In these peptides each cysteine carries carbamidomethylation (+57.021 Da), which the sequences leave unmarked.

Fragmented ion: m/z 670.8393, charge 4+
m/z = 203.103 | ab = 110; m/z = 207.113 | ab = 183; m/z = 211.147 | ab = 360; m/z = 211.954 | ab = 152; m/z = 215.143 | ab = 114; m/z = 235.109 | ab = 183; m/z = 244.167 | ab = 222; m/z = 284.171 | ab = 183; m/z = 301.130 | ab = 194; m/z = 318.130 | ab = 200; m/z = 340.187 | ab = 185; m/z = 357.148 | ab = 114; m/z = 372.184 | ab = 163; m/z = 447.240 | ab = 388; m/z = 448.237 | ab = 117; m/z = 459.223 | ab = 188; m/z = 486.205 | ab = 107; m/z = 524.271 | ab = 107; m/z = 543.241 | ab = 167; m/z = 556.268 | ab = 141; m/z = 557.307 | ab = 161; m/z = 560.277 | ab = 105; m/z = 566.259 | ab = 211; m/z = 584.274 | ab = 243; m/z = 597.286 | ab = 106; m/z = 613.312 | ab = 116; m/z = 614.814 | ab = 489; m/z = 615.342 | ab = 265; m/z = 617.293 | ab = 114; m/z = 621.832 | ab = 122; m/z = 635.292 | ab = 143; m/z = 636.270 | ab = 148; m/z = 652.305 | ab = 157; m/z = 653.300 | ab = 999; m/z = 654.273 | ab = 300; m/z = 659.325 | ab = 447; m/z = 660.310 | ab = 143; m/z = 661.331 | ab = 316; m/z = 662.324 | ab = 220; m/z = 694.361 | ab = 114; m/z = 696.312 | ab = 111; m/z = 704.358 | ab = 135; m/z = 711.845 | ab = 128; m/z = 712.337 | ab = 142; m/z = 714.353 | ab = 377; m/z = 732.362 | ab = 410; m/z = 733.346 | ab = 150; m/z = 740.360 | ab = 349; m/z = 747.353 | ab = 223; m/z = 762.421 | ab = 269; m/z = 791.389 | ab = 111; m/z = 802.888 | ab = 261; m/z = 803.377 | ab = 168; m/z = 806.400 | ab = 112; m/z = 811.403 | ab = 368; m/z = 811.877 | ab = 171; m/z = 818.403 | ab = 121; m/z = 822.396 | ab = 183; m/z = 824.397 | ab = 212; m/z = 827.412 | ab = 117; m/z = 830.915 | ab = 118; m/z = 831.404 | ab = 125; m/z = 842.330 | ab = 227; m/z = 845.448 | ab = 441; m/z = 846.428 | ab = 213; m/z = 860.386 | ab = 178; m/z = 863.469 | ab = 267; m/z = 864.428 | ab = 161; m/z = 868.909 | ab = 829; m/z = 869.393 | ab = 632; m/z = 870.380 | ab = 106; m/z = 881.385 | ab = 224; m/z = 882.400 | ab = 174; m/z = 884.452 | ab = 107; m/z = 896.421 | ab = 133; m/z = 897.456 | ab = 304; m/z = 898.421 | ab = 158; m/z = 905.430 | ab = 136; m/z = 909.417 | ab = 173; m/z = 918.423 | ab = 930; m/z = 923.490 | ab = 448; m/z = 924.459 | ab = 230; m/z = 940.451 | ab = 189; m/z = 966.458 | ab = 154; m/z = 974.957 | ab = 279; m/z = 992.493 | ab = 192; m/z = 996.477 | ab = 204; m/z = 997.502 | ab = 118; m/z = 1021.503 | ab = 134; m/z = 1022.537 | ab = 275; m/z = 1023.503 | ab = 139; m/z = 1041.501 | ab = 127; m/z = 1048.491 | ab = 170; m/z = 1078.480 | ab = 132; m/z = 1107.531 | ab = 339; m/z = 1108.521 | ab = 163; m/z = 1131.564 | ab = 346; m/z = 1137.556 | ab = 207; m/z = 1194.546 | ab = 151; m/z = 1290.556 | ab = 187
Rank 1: PLEGTSFIVDQANRPHCVPDYHK, probability 0.99
Modified residues: only the fixed ones
Molecular formula: C118H178N34O36S
Theoretical neutral mass: 2679.2864 Da
Mass error: +15.5 ppm
Taxon: Homo sapiens
Measured neutral mass: 2679.328 Da
Order taken from the database: P1-L2, G4-S6, N13-H16, C17-V18, P19-D20, H22-K23
Fragment ions: 918.42 y7 | 868.91 y14^2+ | 659.33 y5 | 845.45 b8 | 732.36 b7 | 447.24 y3 | 714.35 b7-18 | 811.40 y13^2+ | 211.15 b2 | 740.36 y6-18 | 974.96 y16^2+ | 802.89 y13-17^2+ | 747.35 y12^2+ | 340.19 b3 | 284.17 y2 | 860.39 y14-17^2+ | 909.42 y15-18^2+ | 1048.49 y17^2+ | 1108.52 b20-18^2+ | 966.46 y16-17^2+ | 711.85 y11^2+

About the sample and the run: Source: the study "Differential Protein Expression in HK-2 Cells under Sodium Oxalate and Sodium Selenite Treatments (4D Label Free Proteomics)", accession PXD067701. Sampled organism(s): Homo sapiens. Recorded for this sample: strain: HK-2; material: cells. The protein sample was treated with trypsin for digestion. Run on Q Exactive, fragmented with HCD.